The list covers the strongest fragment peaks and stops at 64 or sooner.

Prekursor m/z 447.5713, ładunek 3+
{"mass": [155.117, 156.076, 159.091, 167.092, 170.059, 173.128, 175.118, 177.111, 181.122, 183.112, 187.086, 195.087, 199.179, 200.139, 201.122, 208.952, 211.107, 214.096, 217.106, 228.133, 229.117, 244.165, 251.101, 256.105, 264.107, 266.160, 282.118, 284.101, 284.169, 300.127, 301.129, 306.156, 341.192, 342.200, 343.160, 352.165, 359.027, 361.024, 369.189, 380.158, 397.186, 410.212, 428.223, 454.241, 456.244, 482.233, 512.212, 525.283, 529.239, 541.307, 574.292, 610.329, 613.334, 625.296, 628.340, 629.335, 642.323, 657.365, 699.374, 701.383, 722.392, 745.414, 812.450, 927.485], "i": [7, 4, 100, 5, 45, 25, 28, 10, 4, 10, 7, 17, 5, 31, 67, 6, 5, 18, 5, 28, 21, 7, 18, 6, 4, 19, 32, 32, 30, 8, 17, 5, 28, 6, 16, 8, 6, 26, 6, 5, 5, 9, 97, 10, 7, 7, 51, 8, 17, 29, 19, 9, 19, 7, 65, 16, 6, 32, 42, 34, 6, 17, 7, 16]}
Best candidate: WNLDLASISGHK
Probability correct: 99%
Modifications: none
Chemical formula: C60H93N17O18
Mass error: +2.7 ppm
Matched intensity: 68%
Backbone bonds with an ion: 9 of 11
Order taken from the database: W1-N2, H11-K12
Peaks accounted for: 284.169 [y2], 341.192 [y3], 428.223 [y4], 541.307 [y5], 628.340 [y6], 699.374 [y7], 812.450 [y8], 927.485 [y9], 301.129 [b2], 529.239 [b4], 642.323 [b5], 266.160 [y2-H2O], 410.212 [y4-H2O], 610.329 [y6-H2O], 306.156 [y6-NH3²⁺], 284.101 [b2-NH3], 397.186 [b3-NH3], 512.212 [b4-NH3], 625.296 [b5-NH3], 167.092 [internal-GH-CO], 173.128 [internal-SI-CO], 183.112 [internal-SI-H2O], 195.087 [internal-GH], 200.139 [internal-NL-CO], 201.122 [internal-SI], 228.133 [internal-NL], 229.117 [internal-LD], 264.107 [internal-SGH-H2O], 282.118 [internal-SGH], 342.200 [internal-LDL], 343.160 [internal-NLD], 456.244 [internal-NLDL], 159.091 [immonium W]

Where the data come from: Peptides were produced with trypsin as the protease. What were the spectra measured on? Q Exactive.